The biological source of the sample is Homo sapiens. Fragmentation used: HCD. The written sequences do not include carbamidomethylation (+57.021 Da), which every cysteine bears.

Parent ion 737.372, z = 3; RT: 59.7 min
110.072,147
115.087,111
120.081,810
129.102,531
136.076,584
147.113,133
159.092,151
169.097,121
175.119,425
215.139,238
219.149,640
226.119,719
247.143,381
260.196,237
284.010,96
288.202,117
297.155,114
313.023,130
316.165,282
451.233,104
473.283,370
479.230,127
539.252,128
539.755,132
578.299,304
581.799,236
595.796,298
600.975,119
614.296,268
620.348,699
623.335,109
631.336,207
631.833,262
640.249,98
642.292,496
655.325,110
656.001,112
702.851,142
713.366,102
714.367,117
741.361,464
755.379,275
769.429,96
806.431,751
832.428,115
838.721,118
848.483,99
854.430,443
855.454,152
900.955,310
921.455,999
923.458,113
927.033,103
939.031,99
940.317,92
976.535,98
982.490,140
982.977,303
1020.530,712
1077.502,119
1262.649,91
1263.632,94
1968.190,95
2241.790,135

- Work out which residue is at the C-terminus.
  R (arginine).

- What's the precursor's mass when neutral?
  Computed: 2209.094 Da. Method: (m/z − 1.00728) × 3.

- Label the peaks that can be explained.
  y1 +R (175.119); y2 +L (288.202); y4 +NA (473.283); y5 +F (620.348); y6 +W (806.431); y7 +D (921.455); y8 +V (1020.530); y10 +EI (1262.649); y10²⁺ (631.833); y14²⁺ (832.428); y15²⁺ +H (900.955); y15³⁺ (600.975); y16²⁺ +Y (982.490); y16³⁺ (655.325); b2 +FV (247.143); b9 (1077.502); b9²⁺ (539.252); b10²⁺ +I (595.796); b12²⁺ +VD (702.851); a2 (219.149); Imm-H (110.072); Imm-F (120.081); Imm-Y (136.076); Imm-W (159.092); b9²⁺+i (539.755)

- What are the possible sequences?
  FVYHESGKEIVDWFNALR (0.99)